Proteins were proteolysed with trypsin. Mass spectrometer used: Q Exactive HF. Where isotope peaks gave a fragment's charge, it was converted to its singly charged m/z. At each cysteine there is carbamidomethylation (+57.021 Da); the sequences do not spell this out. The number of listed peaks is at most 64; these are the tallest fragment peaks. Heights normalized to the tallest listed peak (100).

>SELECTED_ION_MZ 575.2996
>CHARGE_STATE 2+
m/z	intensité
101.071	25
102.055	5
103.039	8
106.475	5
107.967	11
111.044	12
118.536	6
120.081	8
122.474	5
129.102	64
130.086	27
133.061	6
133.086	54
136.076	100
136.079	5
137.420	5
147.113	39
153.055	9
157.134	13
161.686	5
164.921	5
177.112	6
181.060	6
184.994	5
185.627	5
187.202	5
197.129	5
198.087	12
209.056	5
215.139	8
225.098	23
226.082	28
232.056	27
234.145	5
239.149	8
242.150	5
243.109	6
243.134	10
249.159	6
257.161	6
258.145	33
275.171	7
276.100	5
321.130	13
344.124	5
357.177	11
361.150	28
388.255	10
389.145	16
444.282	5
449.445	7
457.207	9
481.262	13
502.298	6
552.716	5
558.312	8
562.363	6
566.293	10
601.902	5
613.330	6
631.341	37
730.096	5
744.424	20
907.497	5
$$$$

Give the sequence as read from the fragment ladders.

With m/z 575.2996 and charge 2+, the precursor has a neutral mass of 1148.585 Da.

y series | from C-terminus | start H2O + H+ (19.018):
y1 147.113: +128.095 = K
y2 275.171: +128.058 = Q
y3 388.255: +113.084 = L/I
y4 502.298: +114.043 = N
y5 631.341: +129.043 = E
y6 744.424: +113.083 = L/I
y7 907.497: +163.073 = Y
Delta (MH+ - last y): 242.09 = tentatively N + Q, order unknown

So far the sequence reads <gap 242.09>YLENLQK, with masses in place of the unread parts. Mass does not tell L from I, so L stands for either.

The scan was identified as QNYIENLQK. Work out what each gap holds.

242.09: QN, 242.102 by calculation
Total: 1148.583 Da calculated, 1148.585 Da from the precursor.

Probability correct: 99%
Peak identities:
a1 101.071
imm E 102.055
y1-18 129.102
y1-17 130.086
imm Y 136.076
y1 147.113
int. IE-28 215.139
b2-18 225.098
b2-17 226.082
int. LQ 242.150
b2 243.109
int. IE 243.134
y2-18 257.161
y2-17 258.145
y2 275.171
int. IEN 357.177
y3 388.255
b3-17 389.145
y4 502.298
parent-18^2+ 566.293
y5-18 613.330
y5 631.341
y6 744.424
y7 907.497